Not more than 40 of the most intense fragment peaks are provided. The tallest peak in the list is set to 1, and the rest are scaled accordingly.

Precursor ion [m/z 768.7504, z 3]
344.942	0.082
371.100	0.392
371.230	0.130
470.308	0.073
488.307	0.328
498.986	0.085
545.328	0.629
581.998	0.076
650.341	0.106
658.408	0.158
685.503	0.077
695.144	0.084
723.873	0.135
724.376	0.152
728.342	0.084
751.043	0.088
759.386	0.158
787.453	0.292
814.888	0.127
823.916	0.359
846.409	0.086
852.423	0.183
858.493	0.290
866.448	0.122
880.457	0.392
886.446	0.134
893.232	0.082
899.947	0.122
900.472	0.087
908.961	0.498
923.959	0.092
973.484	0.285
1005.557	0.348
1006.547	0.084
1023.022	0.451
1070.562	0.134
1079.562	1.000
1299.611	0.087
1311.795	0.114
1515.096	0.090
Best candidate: KESGDVLLSGAEIFAELGEVIK
Posterior probability: 90%
Alternatives: none found
Modified residues: none
Elemental formula: C103H170N24O35
Calculated mass: 2303.2260 Da
Share of listed intensity explained: 70%
Cleavages seen: 9 of 21
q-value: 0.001
Protein match: Ketimine reductase mu-crystallin (CRYM, Q14894)
Position in protein: 256-277
Precursor neutral mass: 2303.229 Da
Cleavage: one end was not made by the enzyme
Order not fixed by the main ion series: K1-I13
Peaks accounted for: 371.230 internal-LLSG, 488.307 y4, 545.328 y5, 650.341 b13++, 658.408 y6, 723.873 b14++, 724.376 b14++ 13C, 759.386 b15++, 787.453 y7, 823.916 b16++, 858.493 y8, 880.457 b17++, 908.961 b18++, 973.484 b19++, 1005.557 y9, 1023.022 b20++, 1070.562 b21-H2O++, 1079.562 b21++

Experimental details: Species sampled: Homo sapiens. Experimental condition: material: cerebral cortex; time: adult. Cleavage enzyme: trypsin. Spectra were acquired by CID fragmentation; the instrument was LTQ Orbitrap Velos.